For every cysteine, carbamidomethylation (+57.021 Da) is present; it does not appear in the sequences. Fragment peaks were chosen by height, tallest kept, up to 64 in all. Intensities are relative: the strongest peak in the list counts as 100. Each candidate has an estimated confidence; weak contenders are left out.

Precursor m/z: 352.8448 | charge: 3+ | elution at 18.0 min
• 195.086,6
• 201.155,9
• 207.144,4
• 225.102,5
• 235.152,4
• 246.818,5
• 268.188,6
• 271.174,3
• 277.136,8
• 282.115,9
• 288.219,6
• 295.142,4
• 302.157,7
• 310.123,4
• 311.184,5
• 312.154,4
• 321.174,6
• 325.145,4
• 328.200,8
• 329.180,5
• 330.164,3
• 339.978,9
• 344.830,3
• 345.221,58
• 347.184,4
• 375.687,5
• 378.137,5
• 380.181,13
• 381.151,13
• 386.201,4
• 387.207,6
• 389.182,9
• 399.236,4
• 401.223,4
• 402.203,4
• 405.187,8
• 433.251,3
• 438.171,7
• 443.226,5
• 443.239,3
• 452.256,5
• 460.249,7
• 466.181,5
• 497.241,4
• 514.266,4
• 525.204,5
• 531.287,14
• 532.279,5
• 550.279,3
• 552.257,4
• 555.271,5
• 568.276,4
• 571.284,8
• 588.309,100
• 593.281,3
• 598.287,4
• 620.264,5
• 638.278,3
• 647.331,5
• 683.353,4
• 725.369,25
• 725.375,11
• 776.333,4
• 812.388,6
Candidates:
* MLSHGADGLR | high, 99%
Calculated monoisotopic mass: 1055.5182 Da; Mass error: -5.3 ppm; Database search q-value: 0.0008; Protein: Probable glycine dehydrogenase (decarboxylating) subunit 2 (gcvPB, Q9A354); Residues: 369-378; Cleavage: one end was not made by the enzyme
Matched peaks:
| m/z | ion |
|---|---|
| 195.086 | int(HG) |
| 271.174 | y2-NH3 |
| 328.200 | y3-NH3 |
| 345.221 | y3 |
| 381.151 | int(HGAD) |
| 443.226 | y4-NH3 |
| 460.249 | y4 |
| 514.266 | y5-NH3 |
| 531.287 | y5 |
| 571.284 | y6-NH3 |
| 588.309 | y6 |
| 725.369 | y7 |
| 812.388 | y8 |

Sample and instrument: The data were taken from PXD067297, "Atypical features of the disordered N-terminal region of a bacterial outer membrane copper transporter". The biological source of the sample is Caulobacter vibrioides NA1000. Sample conditions: strain: NA1000; medium: PYE. Proteolysis: trypsin. Acquired on timsTOF Pro.